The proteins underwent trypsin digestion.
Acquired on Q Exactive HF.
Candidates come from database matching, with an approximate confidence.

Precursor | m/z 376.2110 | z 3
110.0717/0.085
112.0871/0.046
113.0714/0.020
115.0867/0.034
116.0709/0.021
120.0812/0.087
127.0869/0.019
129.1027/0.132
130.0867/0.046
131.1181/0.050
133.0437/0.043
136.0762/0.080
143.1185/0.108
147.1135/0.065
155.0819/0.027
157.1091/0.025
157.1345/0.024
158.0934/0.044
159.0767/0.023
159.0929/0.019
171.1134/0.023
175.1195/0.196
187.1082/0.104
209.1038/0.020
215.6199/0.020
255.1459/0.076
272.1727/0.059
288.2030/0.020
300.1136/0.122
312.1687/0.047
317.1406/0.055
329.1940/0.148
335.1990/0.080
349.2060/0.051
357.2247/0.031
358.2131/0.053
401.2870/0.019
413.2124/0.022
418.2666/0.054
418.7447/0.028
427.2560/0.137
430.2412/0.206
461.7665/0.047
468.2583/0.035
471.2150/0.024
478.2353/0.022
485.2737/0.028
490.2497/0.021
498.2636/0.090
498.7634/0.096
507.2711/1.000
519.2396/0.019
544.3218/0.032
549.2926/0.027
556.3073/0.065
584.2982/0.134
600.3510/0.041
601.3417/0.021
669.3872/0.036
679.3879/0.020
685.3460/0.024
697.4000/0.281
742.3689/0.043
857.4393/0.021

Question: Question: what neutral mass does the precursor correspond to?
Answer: The neutral mass is 1125.611 Da, from (m/z − 1.00728) × 3.

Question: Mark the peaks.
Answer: y1 (175.1195); y2 (272.1727); y3 (329.1940); y4 (430.2412); y6 (600.3510); y7 (697.4000); y7 2+ (349.2060); y8 2+ (427.2560); y9 2+ (507.2711); b5 (584.2982); y1-H2O (157.1091); y1-NH3 (158.0934); y2-NH3 (255.1459); y3-NH3 (312.1687); y4-NH3 (413.2124); y7-H2O (679.3879); y8-NH3 2+ (418.7447); y9-H2O 2+ (498.2636); y9-NH3 2+ (498.7634); a5 (556.3073); PG-CO internal (127.0869); GL-CO internal (143.1185); PG internal (155.0819); TG internal (159.0767); GL internal (171.1134); C[+57.0215]R internal (317.1406); C[+57.0215]RPG internal (471.2150); imm. R-NH3 (112.0871); imm. C(cam) (133.0437)

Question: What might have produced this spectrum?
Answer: LC[+57.0215]RPGLTGPR
Assignment confidence: 0.99

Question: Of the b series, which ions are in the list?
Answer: b5.

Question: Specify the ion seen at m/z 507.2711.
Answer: m/z 507.2711 is assigned as y9 2+, that is, the last 9 residues (CRPGLTGPR), charge 2+.

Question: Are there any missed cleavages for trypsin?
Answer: None present.

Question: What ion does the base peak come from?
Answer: mz=507.2711; ion=y9 2+; description=the last 9 residues (CRPGLTGPR), charge 2+